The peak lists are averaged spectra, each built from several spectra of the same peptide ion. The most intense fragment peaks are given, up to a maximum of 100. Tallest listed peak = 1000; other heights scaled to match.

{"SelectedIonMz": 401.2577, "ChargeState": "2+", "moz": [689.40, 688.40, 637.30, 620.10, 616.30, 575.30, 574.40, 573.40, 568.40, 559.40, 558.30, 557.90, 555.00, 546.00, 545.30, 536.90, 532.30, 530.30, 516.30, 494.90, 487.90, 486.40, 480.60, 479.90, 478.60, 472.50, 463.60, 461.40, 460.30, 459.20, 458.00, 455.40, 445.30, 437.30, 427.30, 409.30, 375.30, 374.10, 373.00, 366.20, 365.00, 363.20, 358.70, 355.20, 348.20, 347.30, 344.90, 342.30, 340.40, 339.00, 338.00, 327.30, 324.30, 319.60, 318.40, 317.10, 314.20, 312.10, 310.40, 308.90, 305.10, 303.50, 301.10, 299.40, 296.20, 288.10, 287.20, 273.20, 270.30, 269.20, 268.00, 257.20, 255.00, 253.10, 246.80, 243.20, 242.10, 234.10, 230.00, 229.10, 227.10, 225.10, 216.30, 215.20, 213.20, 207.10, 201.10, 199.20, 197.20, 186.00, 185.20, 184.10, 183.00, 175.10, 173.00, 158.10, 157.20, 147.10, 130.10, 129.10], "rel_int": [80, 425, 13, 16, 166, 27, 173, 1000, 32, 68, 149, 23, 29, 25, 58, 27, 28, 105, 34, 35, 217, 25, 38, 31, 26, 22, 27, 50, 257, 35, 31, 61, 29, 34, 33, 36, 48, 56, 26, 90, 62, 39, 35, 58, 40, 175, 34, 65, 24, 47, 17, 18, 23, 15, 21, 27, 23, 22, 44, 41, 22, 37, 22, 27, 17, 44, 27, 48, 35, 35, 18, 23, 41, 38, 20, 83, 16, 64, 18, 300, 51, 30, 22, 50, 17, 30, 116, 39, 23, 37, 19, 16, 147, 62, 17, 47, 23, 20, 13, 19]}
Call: IDILLSK (prob. 95%)
Modified residues: none | Elemental formula: C37H68N8O11 | Monoisotopic mass: 800.5008 Da | Matched intensity: 44%
Peaks accounted for: 147.10 [y1] | 234.10 [y2] | 347.30 [y3] | 460.30 [y4] | 573.40 [y5] | 688.40 [y6] | 229.10 [b2] | 568.40 [b5] | 437.30 [b4-H2O] | 201.10 [a2] | 314.20 [a3] | 461.40 [y4 iso1] | 574.40 [y5 iso1] | 689.40 [y6 iso1]

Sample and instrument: Species of origin: Schizosaccharomyces pombe. Acquired with CID fragmentation. MS2 resolution: low (0.5 m/z tolerance).